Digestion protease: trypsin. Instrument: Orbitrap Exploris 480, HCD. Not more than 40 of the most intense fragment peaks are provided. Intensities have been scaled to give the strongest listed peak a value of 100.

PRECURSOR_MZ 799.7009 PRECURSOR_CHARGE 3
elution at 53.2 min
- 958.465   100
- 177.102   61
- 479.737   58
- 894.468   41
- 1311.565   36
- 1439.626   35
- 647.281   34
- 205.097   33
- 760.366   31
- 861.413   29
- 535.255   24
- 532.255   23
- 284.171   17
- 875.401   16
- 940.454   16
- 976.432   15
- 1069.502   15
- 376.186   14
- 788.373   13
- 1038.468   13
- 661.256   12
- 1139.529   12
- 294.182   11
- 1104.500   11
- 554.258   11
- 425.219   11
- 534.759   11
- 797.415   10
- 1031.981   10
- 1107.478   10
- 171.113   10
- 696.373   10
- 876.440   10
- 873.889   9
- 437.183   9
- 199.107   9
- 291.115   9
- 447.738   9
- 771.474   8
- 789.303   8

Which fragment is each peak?
171.113: PT-28 internal
177.102: a(2)
199.107: PT internal
205.097: b(2)
284.171: y(2)
437.183: b(4)
447.738: y(8)-64^2
479.737: y(8)^2
532.255: y(4)
534.759: y(9)-18^2
535.255: y(9)-17^2
647.281: y(5)
760.366: y(6)
788.373: b(7)
797.415: y(7)-64
861.413: y(7)
873.889: y(15)^2
875.401: b(8)
894.468: y(8)-64
940.454: y(8)-18
958.465: y(8)
1038.468: b(9)
1069.502: y(9)-17
1139.529: b(10)
1311.565: b(12)
1439.626: b(13)

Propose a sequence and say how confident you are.
GFMTTIHSYTGDQPTLDTM(ox)HK - 99%

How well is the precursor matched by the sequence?
The m/z should be 799.6998 in theory, so the error is +1.3 ppm.

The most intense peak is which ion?
You are looking at y(8) at m/z 958.465, which corresponds to the last 8 residues (PTLDTMHK), charge 1+.

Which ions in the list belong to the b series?
b2, b4, b7, b8, b9, b10, b12 and b13.

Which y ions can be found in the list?
y2, y4, y5, y6, y7, y8 and y15.